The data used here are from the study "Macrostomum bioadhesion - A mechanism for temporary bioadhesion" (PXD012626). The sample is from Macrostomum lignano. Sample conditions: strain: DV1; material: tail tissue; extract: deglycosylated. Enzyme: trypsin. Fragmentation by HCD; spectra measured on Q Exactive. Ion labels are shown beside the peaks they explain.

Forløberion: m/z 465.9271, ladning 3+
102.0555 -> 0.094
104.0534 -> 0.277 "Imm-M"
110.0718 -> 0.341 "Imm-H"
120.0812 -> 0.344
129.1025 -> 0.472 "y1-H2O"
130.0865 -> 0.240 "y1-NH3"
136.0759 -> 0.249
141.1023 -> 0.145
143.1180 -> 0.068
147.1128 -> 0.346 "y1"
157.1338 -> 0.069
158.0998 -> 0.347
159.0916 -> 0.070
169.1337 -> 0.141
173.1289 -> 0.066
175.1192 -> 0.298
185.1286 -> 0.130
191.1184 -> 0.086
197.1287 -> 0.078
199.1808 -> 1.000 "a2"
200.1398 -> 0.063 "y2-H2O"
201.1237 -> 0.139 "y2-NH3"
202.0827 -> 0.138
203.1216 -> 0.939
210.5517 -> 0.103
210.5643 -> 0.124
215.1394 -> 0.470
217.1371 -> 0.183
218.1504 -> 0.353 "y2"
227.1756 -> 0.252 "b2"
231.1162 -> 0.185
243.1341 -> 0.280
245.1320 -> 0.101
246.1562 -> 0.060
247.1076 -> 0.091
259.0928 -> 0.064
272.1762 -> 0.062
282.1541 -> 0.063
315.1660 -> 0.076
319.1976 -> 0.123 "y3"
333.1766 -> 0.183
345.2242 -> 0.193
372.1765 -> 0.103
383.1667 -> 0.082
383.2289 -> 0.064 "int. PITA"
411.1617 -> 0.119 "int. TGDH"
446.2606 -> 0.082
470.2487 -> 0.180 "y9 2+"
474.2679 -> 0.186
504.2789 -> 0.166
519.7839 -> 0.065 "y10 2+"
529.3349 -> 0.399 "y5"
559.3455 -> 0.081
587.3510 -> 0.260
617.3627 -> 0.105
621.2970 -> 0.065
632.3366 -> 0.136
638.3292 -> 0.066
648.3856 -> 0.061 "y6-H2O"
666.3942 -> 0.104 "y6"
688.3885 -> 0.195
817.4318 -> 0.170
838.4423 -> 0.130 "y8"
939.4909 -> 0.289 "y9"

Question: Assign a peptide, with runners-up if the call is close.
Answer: IIMVTGDHPITAK (very high)

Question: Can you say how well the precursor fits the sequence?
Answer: The calculated m/z comes out at 465.9270, for an error of +0.2 ppm.

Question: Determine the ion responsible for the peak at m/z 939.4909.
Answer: m/z 939.4909 is assigned as y9, that is, the last 9 residues (TGDHPITAK), charge 1+.

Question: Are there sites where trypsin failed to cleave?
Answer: It has none.